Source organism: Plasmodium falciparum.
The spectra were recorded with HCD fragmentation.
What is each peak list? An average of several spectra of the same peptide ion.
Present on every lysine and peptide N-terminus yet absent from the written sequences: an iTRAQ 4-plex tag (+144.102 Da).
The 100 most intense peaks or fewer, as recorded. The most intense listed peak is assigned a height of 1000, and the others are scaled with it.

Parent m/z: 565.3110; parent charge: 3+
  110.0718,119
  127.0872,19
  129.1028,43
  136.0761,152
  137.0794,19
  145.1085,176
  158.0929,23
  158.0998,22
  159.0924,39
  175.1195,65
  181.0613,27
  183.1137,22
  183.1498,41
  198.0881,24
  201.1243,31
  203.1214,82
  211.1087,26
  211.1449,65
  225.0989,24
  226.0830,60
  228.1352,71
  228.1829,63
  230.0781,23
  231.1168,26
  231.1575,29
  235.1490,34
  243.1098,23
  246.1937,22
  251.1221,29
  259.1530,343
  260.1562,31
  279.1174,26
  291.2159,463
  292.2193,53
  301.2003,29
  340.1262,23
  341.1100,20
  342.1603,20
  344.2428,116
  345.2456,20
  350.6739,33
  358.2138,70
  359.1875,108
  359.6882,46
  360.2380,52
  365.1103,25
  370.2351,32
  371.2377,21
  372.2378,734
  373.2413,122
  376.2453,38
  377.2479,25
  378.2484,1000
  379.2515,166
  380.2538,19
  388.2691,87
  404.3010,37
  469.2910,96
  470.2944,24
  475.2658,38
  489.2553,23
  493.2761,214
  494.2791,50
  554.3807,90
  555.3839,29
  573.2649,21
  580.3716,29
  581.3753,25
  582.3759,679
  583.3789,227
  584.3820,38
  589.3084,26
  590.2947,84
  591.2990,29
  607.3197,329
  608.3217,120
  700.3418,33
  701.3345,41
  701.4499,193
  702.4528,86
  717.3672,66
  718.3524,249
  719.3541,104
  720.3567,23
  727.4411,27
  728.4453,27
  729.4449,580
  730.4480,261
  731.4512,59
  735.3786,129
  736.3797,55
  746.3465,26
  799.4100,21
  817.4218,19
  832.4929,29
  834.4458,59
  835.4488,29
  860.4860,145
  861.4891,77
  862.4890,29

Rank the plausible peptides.
NIPLFMVQNDSK [99%]

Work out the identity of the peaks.
378.2484 -> y2 | 372.2378 -> b2 | 582.3759 -> b4 | 729.4449 -> b5 | 291.2159 -> y1 | 259.1530 -> b1 | 607.3197 -> y4 | 730.4480 -> b5 isotope | 718.3524 -> y5-NH3 | 583.3789 -> b4 isotope | 493.2761 -> y3 | 701.4499 -> a5 | 145.1085 -> tag ion | 379.2515 -> y2 isotope | 860.4860 -> b6 | 735.3786 -> y5 | 373.2413 -> b2 isotope | 608.3217 -> y4 isotope | 344.2428 -> a2 | 359.1875 -> y5-H2O++ | 719.3541 -> y5-NH3 isotope | 469.2910 -> b3 | 554.3807 -> a4 | 702.4528 -> a5 isotope | 590.2947 -> y4-NH3 | 203.1214 -> int(MV-CO) | 861.4891 -> b6 isotope | 228.1352 -> int(VQ) | 358.2138 -> int(PLF) | 717.3672 -> y5-H2O | 211.1449 -> int(IP) | 731.4512 -> b5 2nd isotope | 834.4458 -> y6 | 736.3797 -> y5 isotope | 292.2193 -> y1 isotope | 360.2380 -> y2-H2O | 494.2791 -> y3 isotope | 359.6882 -> y5-H2O++ isotope | 183.1498 -> int(IP-CO) | 584.3820 -> b4 2nd isotope | 475.2658 -> y3-H2O | 260.1562 -> b1 isotope | 251.1221 -> int(FM-CO) | 832.4929 -> a6 | 835.4488 -> y6 isotope | 555.3839 -> a4 isotope | 862.4890 -> b6 2nd isotope | 591.2990 -> y4-NH3 isotope | 231.1575 -> a1 | 231.1168 -> int(MV) | 589.3084 -> y4-H2O | 279.1174 -> int(FM) | 470.2944 -> b3 isotope | 230.0781 -> int(ND) | 720.3567 -> y5-NH3 2nd isotope | 243.1098 -> int(QN) | 489.2553 -> int(PLFM) | 345.2456 -> a2 isotope | 380.2538 -> y2 2nd isotope | 817.4218 -> y6-NH3

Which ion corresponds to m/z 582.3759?
m/z: 582.3759 | Ion: b4 | Description: the first 4 residues (NIPL), charge 1+